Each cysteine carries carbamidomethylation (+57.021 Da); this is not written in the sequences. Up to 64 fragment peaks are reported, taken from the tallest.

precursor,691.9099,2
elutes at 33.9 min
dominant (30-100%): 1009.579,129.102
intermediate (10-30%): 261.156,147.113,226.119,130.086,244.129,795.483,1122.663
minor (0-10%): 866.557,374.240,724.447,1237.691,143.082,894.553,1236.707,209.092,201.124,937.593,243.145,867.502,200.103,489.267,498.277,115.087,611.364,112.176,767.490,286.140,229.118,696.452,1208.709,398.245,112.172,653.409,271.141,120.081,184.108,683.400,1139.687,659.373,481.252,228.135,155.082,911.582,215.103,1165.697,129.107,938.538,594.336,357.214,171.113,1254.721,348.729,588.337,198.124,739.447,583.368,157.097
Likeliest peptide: AAGAARIIAVDINK
Match confidence: 0.99
Also possible: -
Mods: none
Calculated mass: 1381.8041 Da
Matched intensity: 84%
Source protein: Alcohol dehydrogenase 1 (Adh1, P00329)
Protein's organism: Mus musculus
Residues the ladder does not order: A5-R6
Explained peaks: 115.087 [a2]; 129.102 [y1-H2O]; 130.086 [y1-NH3]; 143.082 [b2]; 147.113 [y1]; 171.113 [AV internal]; 200.103 [b3]; 201.124 [DI-CO internal]; 215.103 [VD internal]; 228.135 [IN internal]; 229.118 [DI internal]; 243.145 [y2-H2O]; 244.129 [y2-NH3]; 261.156 [y2]; 271.141 [b4]; 286.140 [AVD internal]; 357.214 [y3-NH3]; 374.240 [y3]; 398.245 [b9++]; 481.252 [b6-NH3]; 489.267 [y4]; 498.277 [b6]; 583.368 [a7]; 588.337 [y5]; 594.336 [b7-NH3]; 611.364 [b7]; 659.373 [y6]; 683.400 [precursor-NH3++]; 696.452 [a8]; 724.447 [b8]; 767.490 [a9]; 795.483 [b9]; 866.557 [a10]; 894.553 [b10]; 1009.579 [b11]; 1122.663 [b12]; 1165.697 [y11-H2O]; 1208.709 [a13]; 1236.707 [b13]

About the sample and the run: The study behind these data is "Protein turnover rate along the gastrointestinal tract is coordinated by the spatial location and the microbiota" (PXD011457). Species of origin: Mus musculus. Recorded for this sample: treatment: germ-free. Enzyme: trypsin. The technique used to fragment the peptides was HCD.